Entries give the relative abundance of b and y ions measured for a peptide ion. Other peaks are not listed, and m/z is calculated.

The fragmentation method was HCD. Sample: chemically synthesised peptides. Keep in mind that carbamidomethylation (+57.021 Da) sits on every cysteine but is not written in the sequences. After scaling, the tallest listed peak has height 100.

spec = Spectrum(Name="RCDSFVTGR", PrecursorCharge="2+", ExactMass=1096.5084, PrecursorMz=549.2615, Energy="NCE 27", data=[(175.12, 23.3, "y1+"), (317.14, 5.0, "b2+"), (432.17, 79.5, "b3+"), (666.27, 8.8, "b5+"), (666.36, 100.0, "y6+"), (765.33, 42.4, "b6+"), (781.38, 15.7, "y7+"), (866.38, 23.6, "b7+"), (923.40, 26.7, "b8+"), (941.41, 48.3, "y8+")])

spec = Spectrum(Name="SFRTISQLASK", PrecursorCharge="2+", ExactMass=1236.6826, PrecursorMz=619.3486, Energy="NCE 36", data=[(147.11, 32.9, "y1+"), (234.14, 68.3, "y2+"), (235.11, 4.6, "b2+"), (303.17, 1.5, "b5++"), (305.18, 34.4, "y3+"), (346.69, 4.3, "b6++"), (391.21, 6.3, "b3+"), (410.72, 11.8, "b7++"), (418.27, 7.9, "y4+"), (467.26, 5.2, "b8++"), (492.26, 4.8, "b4+"), (605.34, 13.1, "b5+"), (633.36, 6.3, "y6+"), (692.37, 17.1, "b6+"), (820.43, 100.0, "b7+"), (847.49, 4.3, "y8+"), (933.52, 39.8, "b8+"), (1003.59, 1.7, "y9+"), (1004.55, 40.5, "b9+"), (1091.58, 12.4, "b10+")])

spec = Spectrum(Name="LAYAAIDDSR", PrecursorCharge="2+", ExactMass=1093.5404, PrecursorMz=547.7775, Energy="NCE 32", data=[(175.12, 7.2, "y1+"), (185.13, 35.0, "b2+"), (262.15, 35.7, "y2+"), (338.67, 0.7, "y6++"), (348.19, 19.6, "b3+"), (377.18, 38.3, "y3+"), (419.23, 6.4, "b4+"), (455.72, 3.0, "y8++"), (490.27, 4.4, "b5+"), (492.20, 30.5, "y4+"), (605.29, 44.4, "y5+"), (676.33, 100.0, "y6+"), (747.36, 83.0, "y7+"), (910.43, 66.6, "y8+"), (981.46, 21.6, "y9+")])

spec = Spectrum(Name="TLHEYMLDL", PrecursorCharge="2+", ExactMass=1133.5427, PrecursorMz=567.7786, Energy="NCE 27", data=[(132.10, 57.5, "y1+"), (215.14, 8.3, "b2+"), (247.13, 93.3, "y2+"), (352.20, 12.9, "b3+"), (360.21, 6.0, "y3+"), (388.18, 3.7, "b6++"), (444.72, 1.5, "b7++"), (481.24, 20.4, "b4+"), (502.23, 14.1, "b8++"), (644.30, 41.8, "b5+"), (775.34, 100.0, "b6+"), (888.43, 61.1, "b7+"), (920.42, 1.6, "y7+"), (1003.46, 88.7, "b8+")])

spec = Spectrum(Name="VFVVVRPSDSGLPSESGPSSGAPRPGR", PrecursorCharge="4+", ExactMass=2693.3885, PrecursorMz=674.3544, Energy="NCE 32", data=[(175.12, 2.2, "y1+"), (247.14, 31.6, "b2+"), (291.68, 0.8, "y5++"), (327.85, 0.5, "y10+++"), (329.19, 5.6, "y3+"), (346.21, 8.3, "b3+"), (355.71, 0.9, "y7++"), (399.22, 1.4, "y8++"), (442.74, 0.7, "y9++"), (445.28, 2.1, "b4+"), (480.24, 50.5, "y15+++"), (491.26, 10.9, "y10++"), (517.93, 0.5, "y16+++"), (519.78, 17.3, "y11++"), (544.35, 0.4, "b5+"), (563.29, 37.3, "y12++"), (572.31, 1.3, "b11++"), (582.35, 1.6, "y5+"), (627.81, 22.8, "y13++"), (665.66, 1.0, "y21+++"), (671.33, 43.2, "y14++"), (700.45, 3.1, "b6+"), (710.41, 1.3, "y7+"), (717.69, 3.8, "y22+++"), (719.86, 100.0, "y15++"), (750.71, 12.6, "y23+++"), (776.40, 1.0, "y16++"), (783.74, 28.6, "y24+++"), (785.42, 0.9, "b15++"), (804.91, 1.1, "y17++"), (816.76, 57.4, "y25+++"), (848.42, 5.5, "y18++"), (865.78, 10.3, "y26+++"), (981.52, 0.9, "y10+"), (997.98, 3.2, "y21++"), (999.56, 3.2, "b9+"), (1021.51, 0.6, "b21++"), (1038.54, 0.9, "y11+"), (1125.56, 0.8, "y23++"), (1125.58, 0.8, "y12+"), (1143.62, 17.6, "b11+"), (1256.70, 18.3, "b12+")])

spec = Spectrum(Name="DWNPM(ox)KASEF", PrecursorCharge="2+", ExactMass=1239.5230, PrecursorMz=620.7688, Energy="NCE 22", data=[(166.09, 24.9, "y1+"), (295.13, 7.8, "y2+"), (302.11, 59.7, "b2+"), (382.16, 4.7, "y3+"), (394.67, 0.7, "b6++"), (413.19, 7.9, "y7++"), (416.16, 31.5, "b3+"), (430.19, 2.8, "b7++"), (453.20, 3.6, "y4+"), (470.22, 24.6, "y8++"), (473.71, 2.7, "b8++"), (538.23, 10.0, "b9++"), (563.26, 2.8, "y9++"), (581.29, 3.4, "y5+"), (728.33, 2.3, "y6+"), (788.34, 2.6, "b6+"), (825.38, 100.0, "y7+"), (859.38, 11.6, "b7+"), (939.42, 34.9, "y8+"), (946.41, 14.9, "b8+"), (1075.45, 25.3, "b9+")])

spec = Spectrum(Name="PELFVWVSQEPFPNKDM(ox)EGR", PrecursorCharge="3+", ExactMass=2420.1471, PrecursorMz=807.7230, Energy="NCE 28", data=[(175.12, 4.5, "y1+"), (227.10, 100.0, "b2+"), (232.14, 9.3, "y2+"), (340.19, 83.2, "b3+"), (481.72, 22.6, "y8++"), (487.26, 44.9, "b4+"), (508.22, 9.1, "y4+"), (555.26, 1.9, "y9++"), (586.32, 36.3, "b5+"), (603.78, 28.8, "y10++"), (623.25, 4.6, "y5+"), (668.30, 2.8, "y11++"), (732.33, 6.6, "y12++"), (772.40, 19.1, "b6+"), (775.85, 41.5, "y13++"), (825.38, 44.3, "y14++"), (871.47, 9.4, "b7+"), (918.42, 88.3, "y15++"), (962.44, 19.7, "y8+"), (967.96, 45.9, "y16++"), (1041.49, 32.5, "y17++"), (1098.03, 33.5, "y18++"), (1162.55, 10.8, "y19++"), (1206.56, 25.1, "y10+"), (1335.60, 3.5, "y11+"), (1550.69, 4.2, "y13+")])

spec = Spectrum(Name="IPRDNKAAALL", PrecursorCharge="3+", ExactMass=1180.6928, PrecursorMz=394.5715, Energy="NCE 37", data=[(132.10, 100.0, "y1+"), (211.14, 4.2, "b2+"), (245.19, 11.3, "y2+"), (362.71, 13.4, "b6++"), (367.25, 4.3, "b3+"), (398.23, 33.8, "b7++"), (433.75, 23.2, "b8++"), (469.26, 8.7, "b9++"), (482.27, 17.9, "b4+"), (525.81, 0.8, "b10++"), (534.81, 2.9, "y10++"), (596.32, 16.2, "b5+"), (724.41, 21.8, "b6+"), (795.45, 19.9, "b7+"), (866.48, 12.3, "b8+"), (937.52, 18.0, "b9+")])

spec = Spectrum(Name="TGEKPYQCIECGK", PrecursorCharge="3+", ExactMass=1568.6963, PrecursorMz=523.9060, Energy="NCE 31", data=[(147.11, 70.3, "y1+"), (159.08, 60.0, "b2+"), (204.13, 26.1, "y2+"), (288.12, 17.5, "b3+"), (303.65, 11.2, "y5++"), (364.16, 55.8, "y3+"), (383.66, 14.3, "y6++"), (402.70, 27.2, "b7++"), (416.21, 14.0, "b4+"), (493.21, 100.0, "y4+"), (577.75, 34.0, "y9++"), (606.29, 67.8, "y5+"), (641.80, 38.7, "y10++"), (676.33, 50.6, "b6+"), (734.83, 90.8, "y12++"), (766.32, 92.4, "y6+"), (804.39, 39.1, "b7+"), (1154.50, 40.7, "y9+")])